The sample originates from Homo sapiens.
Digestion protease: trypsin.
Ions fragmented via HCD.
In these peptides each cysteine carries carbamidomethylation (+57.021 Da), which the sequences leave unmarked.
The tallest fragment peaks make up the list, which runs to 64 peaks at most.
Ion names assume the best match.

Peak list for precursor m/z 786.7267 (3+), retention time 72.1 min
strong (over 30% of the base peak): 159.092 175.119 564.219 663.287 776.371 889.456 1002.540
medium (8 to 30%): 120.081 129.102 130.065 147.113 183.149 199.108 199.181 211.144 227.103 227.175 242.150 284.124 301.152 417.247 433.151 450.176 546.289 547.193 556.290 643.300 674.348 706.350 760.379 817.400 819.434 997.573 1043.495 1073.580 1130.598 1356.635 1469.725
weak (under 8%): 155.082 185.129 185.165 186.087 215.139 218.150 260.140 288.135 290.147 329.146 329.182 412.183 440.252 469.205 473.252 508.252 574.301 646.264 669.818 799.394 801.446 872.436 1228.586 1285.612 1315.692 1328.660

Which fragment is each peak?
ion	m/z
y1	175.119
y2	290.147
y3	450.176
y4	564.219
y5	663.287
y6	776.371
y7	889.456
y8	1002.540
y9	1073.580
y10	1130.598
y12	1315.692
b4	473.252
b5	574.301
b6	760.379
b7	817.400
b9	1043.495
b11	1228.586
b12^2	643.300
b13	1356.635
b14	1469.725
y3-NH3	433.151
y4-NH3	547.193
y5-NH3	646.264
y7-NH3	872.436
b5-H2O	556.290
b7-H2O	799.394
b13-H2O^2	669.818
int GP	155.082
int AI	185.129
int GQ	186.087
int PE-CO	199.108
int IL-CO	199.181
int PE	227.103
int IL	227.175
int GAI	242.150
int WT-CO	260.140
int GPE	284.124
int WT	288.135
int PEGQ	412.183
int PEGQG	469.205
Imm-W	159.092

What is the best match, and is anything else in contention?
KASWTWGPEGQGAILLVNCDR
Confidence: 99%

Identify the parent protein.
Protein-arginine deiminase type-2 (PADI2, Q9Y2J8), residues 137 to 157.

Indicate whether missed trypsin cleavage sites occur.
1: after K1.

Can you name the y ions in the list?
y1, y2, y3, y4, y5, y6, y7, y8, y9, y10 and y12.